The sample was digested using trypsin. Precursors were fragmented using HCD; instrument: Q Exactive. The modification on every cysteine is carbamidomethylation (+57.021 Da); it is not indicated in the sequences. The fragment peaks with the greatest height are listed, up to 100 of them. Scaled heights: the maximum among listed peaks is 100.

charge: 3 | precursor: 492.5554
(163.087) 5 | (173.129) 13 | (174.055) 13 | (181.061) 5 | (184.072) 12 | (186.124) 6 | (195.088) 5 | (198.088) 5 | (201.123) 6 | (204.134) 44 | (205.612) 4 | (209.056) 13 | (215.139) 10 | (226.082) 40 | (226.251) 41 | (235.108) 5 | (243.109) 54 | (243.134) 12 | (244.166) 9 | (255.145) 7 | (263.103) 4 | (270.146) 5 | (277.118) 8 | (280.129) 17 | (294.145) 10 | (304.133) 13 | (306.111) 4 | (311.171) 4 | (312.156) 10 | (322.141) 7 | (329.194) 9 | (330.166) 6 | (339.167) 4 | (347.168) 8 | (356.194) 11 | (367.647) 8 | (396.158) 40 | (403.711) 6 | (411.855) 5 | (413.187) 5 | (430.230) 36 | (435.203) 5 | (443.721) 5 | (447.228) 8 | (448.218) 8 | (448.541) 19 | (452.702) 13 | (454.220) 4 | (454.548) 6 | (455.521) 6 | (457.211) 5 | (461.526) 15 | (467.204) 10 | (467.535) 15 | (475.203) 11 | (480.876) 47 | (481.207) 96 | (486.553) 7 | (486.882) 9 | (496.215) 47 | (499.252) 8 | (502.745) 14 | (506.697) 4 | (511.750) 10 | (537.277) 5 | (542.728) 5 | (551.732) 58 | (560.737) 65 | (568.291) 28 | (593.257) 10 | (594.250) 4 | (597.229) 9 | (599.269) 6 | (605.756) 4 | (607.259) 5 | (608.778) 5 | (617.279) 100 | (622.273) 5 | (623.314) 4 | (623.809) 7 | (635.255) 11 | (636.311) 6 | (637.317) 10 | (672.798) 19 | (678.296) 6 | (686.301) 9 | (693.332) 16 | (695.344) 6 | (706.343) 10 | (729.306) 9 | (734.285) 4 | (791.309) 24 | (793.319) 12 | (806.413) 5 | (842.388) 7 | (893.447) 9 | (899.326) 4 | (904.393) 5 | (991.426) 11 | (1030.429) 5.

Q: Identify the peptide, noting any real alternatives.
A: NQLESIGHS[+79.9663]PEGK
Assignment confidence: 99%

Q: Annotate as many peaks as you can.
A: 617.279 y11++ | 560.737 y10++ | 551.732 y10-H2O++ | 243.109 b2+ | 496.215 y9++ | 204.134 y2+ | 396.158 y7++ | 226.082 b2-NH3+ | 430.230 y4+ | 568.291 y11-H3PO4++ | 791.309 y7+ | 672.798 y12-NH3++ | 693.332 y7-H3PO4+ | 173.129 int SI-CO | 452.702 y8++ | 243.134 int LE | 356.194 b3+ | 991.426 y9+ | 511.750 y10-H3PO4++ | 312.156 int LES-H2O | 215.139 int LE-CO | 597.229 y5+ | 893.447 y9-H3PO4+ | 486.882 precursor-NH3+++ | 447.228 y9-H3PO4++ | 367.647 y6++ | 499.252 y5-H3PO4+ | 347.168 y7-H3PO4++ | 486.553 precursor-H2O+++ | 201.123 int SI | 186.124 y2-H2O+ | 403.711 y8-H3PO4++ | 636.311 y6-H3PO4+ | 330.166 int LES | 904.393 y8+ | 806.413 y8-H3PO4+ | 411.855 y11+++ | 195.088 int GH | 734.285 y6+ | 339.167 b3-NH3+